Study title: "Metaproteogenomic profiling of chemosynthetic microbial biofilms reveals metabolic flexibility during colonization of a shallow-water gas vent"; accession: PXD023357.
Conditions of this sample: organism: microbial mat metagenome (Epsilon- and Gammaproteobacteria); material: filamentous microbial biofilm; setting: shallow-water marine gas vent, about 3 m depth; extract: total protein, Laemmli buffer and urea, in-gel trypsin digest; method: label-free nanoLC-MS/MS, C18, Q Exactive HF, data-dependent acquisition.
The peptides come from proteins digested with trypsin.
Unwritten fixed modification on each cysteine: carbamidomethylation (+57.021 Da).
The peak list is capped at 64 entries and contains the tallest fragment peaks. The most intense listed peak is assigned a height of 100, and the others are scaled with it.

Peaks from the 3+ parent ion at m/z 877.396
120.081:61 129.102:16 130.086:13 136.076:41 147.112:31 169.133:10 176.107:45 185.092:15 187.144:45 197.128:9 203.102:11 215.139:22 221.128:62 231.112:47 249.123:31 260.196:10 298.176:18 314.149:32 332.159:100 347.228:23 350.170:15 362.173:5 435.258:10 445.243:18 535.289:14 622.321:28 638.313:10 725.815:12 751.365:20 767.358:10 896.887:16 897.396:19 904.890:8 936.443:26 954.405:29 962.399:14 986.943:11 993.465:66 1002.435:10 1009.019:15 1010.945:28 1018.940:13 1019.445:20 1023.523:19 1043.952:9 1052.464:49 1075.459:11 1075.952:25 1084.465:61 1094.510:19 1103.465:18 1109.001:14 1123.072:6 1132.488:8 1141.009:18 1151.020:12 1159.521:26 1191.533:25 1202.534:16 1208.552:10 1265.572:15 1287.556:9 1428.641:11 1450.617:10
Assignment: FTTIM(+15.99)LDNEVYGNTGGQESGMSIK + a sodium ion in place of a proton (+21.982 Da) (site open)
Match confidence: 90%
Also possible: none in contention
Identified fragments: y1 147.11, y2 260.20, y3 347.23, y5 535.29, y6 622.32, y7 751.37, y9 936.44, y10 993.47, y11 1094.51, y12 1208.55, y13 1265.57, y14 1428.64, y17++ 896.89, y18++ 954.41, y19++ 1010.95, y20++ 1084.47, y21++ 1141.01, y22++ 1191.53, b2 249.12, b3 350.17, b9 1103.47, b10 1202.53, y1-H2O 129.10, y1-NH3 130.09, y19-NH3++ 1002.44, y20-CH4SO++ 1052.46, y20-H2O++ 1075.46, y20-NH3++ 1075.95, y21-CH4SO++ 1109.00, y21-NH3++ 1132.49, b2-H2O 231.11, b3-H2O 332.16, b4-H2O 445.24, a2 221.13, internal TT-H2O 185.09, internal TI-CO 187.14, internal TI-H2O 197.13, internal TT 203.10, internal TI 215.14, internal TIM(+15.99) 362.17, immonium F 120.08, immonium Y 136.08